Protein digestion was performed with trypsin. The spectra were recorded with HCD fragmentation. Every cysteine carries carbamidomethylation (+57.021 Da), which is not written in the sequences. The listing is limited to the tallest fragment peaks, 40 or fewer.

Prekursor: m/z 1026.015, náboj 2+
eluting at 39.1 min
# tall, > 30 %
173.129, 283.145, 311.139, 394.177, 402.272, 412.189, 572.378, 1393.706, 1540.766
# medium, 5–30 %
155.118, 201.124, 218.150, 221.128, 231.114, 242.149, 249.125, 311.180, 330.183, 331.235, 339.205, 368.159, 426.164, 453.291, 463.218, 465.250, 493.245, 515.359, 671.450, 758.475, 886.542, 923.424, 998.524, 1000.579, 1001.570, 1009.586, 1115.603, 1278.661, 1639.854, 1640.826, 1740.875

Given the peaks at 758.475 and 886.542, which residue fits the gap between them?
The difference is 128.067, which corresponds to glutamine (Q), residue mass 128.059.

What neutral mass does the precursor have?
By the relation M = (m/z − 1.00728) × 2, M is 2050.015 Da.

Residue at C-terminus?
Lysine (K)

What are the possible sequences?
{"YFTVFDYDNQSVGIALAK": "very high"}

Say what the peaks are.
y2+ +AK (218.15); y3+ +L (331.24); y4+ +A (402.27); y5+ +I (515.36); y6+ +G (572.38); y7+ +V (671.45); y8+ +S (758.48); y9+ +Q (886.54); y10+ +N (1000.58); y11+ +D (1115.60); y12+ +Y (1278.66); y13+ +D (1393.71); y14+ +F (1540.77); y15+ +V (1639.85); y16+ +T (1740.88); b2+ +YF (311.14); b3+ +T (412.19); y2-NH3+ (201.12); b3-H2O+ (394.18); b4-H2O+ (493.25); a2+ (283.15); int FT-CO (221.13); int FT-H2O (231.11); int GIA (242.15); int FT (249.13); int FDY (426.16); int TVFD (463.22)

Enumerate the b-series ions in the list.
b2 and b3.

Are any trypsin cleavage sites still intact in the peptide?
No.

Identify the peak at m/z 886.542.
The ion observed at m/z 886.542 is y9+. It represents the last 9 residues (QSVGIALAK), charge 1+.